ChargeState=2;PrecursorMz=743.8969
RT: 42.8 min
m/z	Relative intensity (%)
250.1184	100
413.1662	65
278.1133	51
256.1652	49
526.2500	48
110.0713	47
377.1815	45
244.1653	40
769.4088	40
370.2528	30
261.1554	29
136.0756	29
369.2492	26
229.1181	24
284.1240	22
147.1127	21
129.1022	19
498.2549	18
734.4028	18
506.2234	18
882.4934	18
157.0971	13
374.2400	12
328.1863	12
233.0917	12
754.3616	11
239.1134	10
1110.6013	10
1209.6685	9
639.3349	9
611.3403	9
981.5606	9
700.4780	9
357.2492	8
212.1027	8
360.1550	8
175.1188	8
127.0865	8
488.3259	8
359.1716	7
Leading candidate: NYVEVLPADEIPK
Conf.: 99%
Other contenders: none
PTMs: none | Calculated monoisotopic mass: 1485.7715 Da | Error: +5.2 ppm | Matched intensity: 64% | Taxon: Homo sapiens | Neutral mass: 1485.779 Da
Assignments: 250.1184 is a2, 413.1662 is PADE internal, 278.1133 is b2, 526.2500 is PADEI internal, 377.1815 is b3, 244.1653 is y2, 769.4088 is y7, 136.0756 is imm Y, 229.1181 is VE internal, 284.1240 is PAD internal, 147.1127 is y1, 129.1022 is y1-H2O, 506.2234 is b4, 882.4934 is y8, 328.1863 is VEV internal, 1110.6013 is y10, 1209.6685 is y11, 981.5606 is y9, 357.2492 is y3, 360.1550 is b3-NH3, 359.1716 is b3-H2O

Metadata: This sample is of Homo sapiens origin. Conditions of this sample: clinical group: histologically normal; time: adult; material: lung; extract: basic reversed-phase peptide fractionation; method: basic reversed-phase fractionation, LTQ Orbitrap Velos; fraction: 14. Fragmentation type: HCD.